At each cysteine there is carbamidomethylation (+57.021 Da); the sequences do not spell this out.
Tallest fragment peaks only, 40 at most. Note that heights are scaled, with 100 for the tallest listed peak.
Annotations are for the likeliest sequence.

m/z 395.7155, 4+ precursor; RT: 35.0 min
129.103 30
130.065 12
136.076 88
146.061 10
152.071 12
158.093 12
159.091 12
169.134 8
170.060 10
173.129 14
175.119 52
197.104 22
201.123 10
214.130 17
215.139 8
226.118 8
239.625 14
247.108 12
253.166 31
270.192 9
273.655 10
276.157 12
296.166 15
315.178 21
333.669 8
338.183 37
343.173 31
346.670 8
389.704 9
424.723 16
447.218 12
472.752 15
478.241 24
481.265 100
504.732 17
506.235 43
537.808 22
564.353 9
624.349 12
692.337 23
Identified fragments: 175.119 (y1), 338.183 (y2), 692.337 (y5), 346.670 (y5++), 424.723 (y6++), 481.265 (y7++), 537.808 (y8++), 214.130 (b2), 343.173 (b3), 506.235 (b4), 158.093 (y1-NH3), 472.752 (y7-NH3++), 197.104 (b2-NH3), 315.178 (a3), 478.241 (a4), 226.118 (int PQ), 270.192 (int LR), 136.076 (imm Y)
Possible peptides:
  GRQ[Deamidated]YLLRPQEYR: 0.99
Share of listed intensity explained: 66%
Cleavages seen: 8 of 11
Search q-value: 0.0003
Protein: Gamma-crystallin C (CRYGC, P07315)
Observed mass: 1578.833 Da
Stretches of unproven order: G1-R2, P8-E10

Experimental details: Sample organism: Homo sapiens. Recorded for this sample: material: lens fiber cells; extract: urea-insoluble fraction; lens region: cortex. Enzyme used for proteolysis: trypsin. Instrument used: Q Exactive. Fragmentation used: HCD.